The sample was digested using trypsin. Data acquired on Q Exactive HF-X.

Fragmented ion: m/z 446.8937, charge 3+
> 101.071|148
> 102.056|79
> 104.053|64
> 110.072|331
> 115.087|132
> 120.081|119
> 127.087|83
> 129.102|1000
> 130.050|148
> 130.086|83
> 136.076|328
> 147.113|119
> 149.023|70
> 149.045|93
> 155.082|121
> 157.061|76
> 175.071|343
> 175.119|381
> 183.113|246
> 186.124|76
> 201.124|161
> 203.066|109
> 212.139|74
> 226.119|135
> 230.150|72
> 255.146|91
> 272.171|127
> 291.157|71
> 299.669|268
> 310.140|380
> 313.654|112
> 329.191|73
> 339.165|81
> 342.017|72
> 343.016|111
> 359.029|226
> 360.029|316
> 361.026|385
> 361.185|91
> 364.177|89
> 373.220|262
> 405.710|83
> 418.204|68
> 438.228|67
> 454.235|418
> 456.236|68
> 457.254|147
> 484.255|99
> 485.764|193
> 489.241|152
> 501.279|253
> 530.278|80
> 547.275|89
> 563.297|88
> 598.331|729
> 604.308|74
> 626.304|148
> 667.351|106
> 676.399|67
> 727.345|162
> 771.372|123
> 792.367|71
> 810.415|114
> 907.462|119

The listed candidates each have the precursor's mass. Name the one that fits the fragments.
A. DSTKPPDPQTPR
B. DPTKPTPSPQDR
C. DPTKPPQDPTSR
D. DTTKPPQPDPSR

It is A, DSTKPPDPQTPR. Matched fragment ions of the b and y series: 11 for A, 2 for B, 1 for C and 1 for D.

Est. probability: 99%
Peak assignments: 101.07 immonium Q | 175.07 a2 | 175.12 y1 | 203.07 b2 | 255.15 y2-NH3 | 272.17 y2 | 291.16 y5-NH3^2 | 299.67 y5^2 | 310.14 int. PPD | 373.22 y3 | 405.71 y7^2 | 454.24 y8^2 | 484.26 y4-NH3 | 501.28 y4 | 598.33 y5 | 810.42 y7 | 907.46 y8